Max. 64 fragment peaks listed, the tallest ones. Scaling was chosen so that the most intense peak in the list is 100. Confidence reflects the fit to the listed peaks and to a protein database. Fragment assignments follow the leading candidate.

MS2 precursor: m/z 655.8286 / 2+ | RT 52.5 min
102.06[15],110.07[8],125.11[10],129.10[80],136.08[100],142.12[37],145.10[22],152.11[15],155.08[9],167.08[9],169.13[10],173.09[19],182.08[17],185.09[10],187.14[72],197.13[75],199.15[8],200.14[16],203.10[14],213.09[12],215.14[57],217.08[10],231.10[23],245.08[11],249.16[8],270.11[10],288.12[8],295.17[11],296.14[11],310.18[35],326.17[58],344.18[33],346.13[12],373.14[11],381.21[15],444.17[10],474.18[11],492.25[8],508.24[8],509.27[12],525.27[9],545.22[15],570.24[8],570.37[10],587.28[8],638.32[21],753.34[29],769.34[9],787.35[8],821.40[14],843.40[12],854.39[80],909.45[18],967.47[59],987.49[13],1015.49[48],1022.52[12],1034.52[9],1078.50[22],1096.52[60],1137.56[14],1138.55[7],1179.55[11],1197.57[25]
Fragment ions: 182.08 is y1+ | 310.18 is y2+ | 381.21 is y3+ | 509.27 is y4+ | 638.32 is y5+ | 753.34 is y6+ | 854.39 is y7+ | 967.47 is y8+ | 1096.52 is y9+ | 1197.57 is y10+ | 215.14 is b2+ | 344.18 is b3+ | 492.25 is y4-NH3+ | 1078.50 is y9-H2O+ | 1179.55 is y10-H2O+ | 197.13 is b2-H2O+ | 326.17 is b3-H2O+ | 187.14 is a2+ | 200.14 is internal-AK | 203.10 is internal-TE-CO | 213.09 is internal-TE-H2O | 217.08 is internal-TD | 231.10 is internal-TE | 245.08 is internal-DE | 346.13 is internal-TDE | 373.14 is internal-DEQ | 444.17 is internal-DEQA | 474.18 is internal-TDEQ | 102.06 is immonium E | 136.08 is immonium Y
Match: LTELTDEQAKY (very strong, 99%)
Modifications: none; Monoisotopic mass: 1309.6402 Da; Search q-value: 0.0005; Protein match: Adenosylhomocysteinase 3 (AHCYL2, Q96HN2)

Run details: organism=Homo sapiens. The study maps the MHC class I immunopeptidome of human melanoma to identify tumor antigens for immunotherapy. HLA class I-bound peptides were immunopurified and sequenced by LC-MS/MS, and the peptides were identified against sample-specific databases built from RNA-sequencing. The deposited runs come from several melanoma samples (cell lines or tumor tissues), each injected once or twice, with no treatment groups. Conditions of this sample: extract: MHC class I immunoprecipitated peptides. A protease was not used on the sample before the peptides were measured. Instrument for these spectra: orbitrap.